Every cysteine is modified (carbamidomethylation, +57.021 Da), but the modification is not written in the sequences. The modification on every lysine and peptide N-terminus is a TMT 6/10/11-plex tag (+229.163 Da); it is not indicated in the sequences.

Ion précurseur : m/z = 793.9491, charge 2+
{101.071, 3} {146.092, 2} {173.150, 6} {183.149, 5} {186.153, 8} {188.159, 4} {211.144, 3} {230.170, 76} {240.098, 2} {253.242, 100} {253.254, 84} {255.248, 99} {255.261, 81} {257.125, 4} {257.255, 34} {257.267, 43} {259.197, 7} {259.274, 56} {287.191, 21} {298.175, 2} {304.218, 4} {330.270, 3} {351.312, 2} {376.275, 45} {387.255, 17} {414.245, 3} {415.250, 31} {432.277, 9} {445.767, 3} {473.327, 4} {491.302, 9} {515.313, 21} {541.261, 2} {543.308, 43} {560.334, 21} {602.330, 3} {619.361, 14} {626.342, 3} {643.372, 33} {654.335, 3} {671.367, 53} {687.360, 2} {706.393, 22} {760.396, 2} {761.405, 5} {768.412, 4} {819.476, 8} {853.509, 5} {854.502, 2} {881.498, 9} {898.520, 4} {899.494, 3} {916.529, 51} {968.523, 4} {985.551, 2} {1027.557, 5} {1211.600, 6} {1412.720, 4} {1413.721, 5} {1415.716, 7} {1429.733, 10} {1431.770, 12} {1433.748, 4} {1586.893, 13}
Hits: {"GQQQPLSQDK": 0.99}
Mods: only the fixed ones
Chemical formula: C62[13C]8H117N17[15N]2O22
Precursor error: +0.4 ppm
Intensity explained: 44%
Bonds covered: 9 of 9
Taxon: Mytilus galloprovincialis
Stretches of unproven order: none
Fragment annotation: {"376.275": "y1", "491.302": "y2", "619.361": "y3", "706.393": "y4", "819.476": "y5", "916.529": "y6", "287.191": "b1", "415.250": "b2", "543.308": "b3", "671.367": "b4", "768.412": "b5", "881.498": "b6", "602.330": "y3-17", "898.520": "y6-18", "899.494": "y6-17", "1027.557": "y7-17", "654.335": "b4-17", "259.197": "a1", "387.255": "a2", "515.313": "a3", "643.372": "a4", "853.509": "a6", "1586.893": "precursor", "298.175": "int. PLS", "541.261": "int. PLSQD", "101.071": "immonium Q", "230.170": "intact tag"}

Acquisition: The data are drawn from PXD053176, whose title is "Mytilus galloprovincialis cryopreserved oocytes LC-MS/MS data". Taxonomy: Mytilus galloprovincialis. Protein extraction, acetone precipitation, TCEP reduction, iodoacetamide alkylation, trypsin digestion, TMT10plex labelling, multiplexing and pre-fractionation into 8 fractions; LC-ESI-MS/MS on an LTQ Orbitrap Elite. Conditions of this sample: material: oocytes; multiplexed conditions: seawater control, DMSO 1.5 M, ethylene glycol 1.5 M, each cryoprotectant with flash freezing or monitored slow freezing; fraction: 3. Peptides were produced with trypsin as the protease. Source instrument: LTQ Orbitrap Elite.